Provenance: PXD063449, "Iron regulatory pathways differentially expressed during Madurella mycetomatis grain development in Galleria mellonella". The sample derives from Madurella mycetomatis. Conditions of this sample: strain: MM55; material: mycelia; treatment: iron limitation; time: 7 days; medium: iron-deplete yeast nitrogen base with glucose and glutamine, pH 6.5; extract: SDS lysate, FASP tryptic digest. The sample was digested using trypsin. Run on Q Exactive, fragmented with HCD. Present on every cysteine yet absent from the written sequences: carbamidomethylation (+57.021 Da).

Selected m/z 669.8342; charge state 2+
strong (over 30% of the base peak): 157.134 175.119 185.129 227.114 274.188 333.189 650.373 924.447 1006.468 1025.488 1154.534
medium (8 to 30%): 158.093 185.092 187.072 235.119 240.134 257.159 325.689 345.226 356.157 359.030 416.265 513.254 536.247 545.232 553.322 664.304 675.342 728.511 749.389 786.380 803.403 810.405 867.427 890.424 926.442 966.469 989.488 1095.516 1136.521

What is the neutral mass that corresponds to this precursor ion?
The expression (m/z − 1.00728) × 2 evaluates to 1337.654 Da.

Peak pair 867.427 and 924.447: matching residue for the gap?
Taking the difference yields 57.020, in agreement with glycine (G), residue mass 57.021.

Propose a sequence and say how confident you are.
AIETGGCPHAAVR
Probability: 99%
Other candidates: none in contention

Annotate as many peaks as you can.
y(6) at 650.373, a(2) at 157.134, y(9) at 924.447, y(11) at 1154.534, y(1) at 175.119, y(2) at 274.188, y(10) at 1025.488, b(2) at 185.129, y(8) at 867.427, y(11)-H2O at 1136.521, internal PH at 235.119, y(1)-NH3 at 158.093, y(3) at 345.226, y(4) at 416.265, y(10)^2+ at 513.254, y(5) at 553.322, y(7) at 810.405, y(6)^2+ at 325.689, y(2)-NH3 at 257.159

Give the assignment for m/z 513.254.
m/z 513.254 is labelled y(10)^2+, which refers to the last 10 residues (TGGCPHAAVR), charge 2+.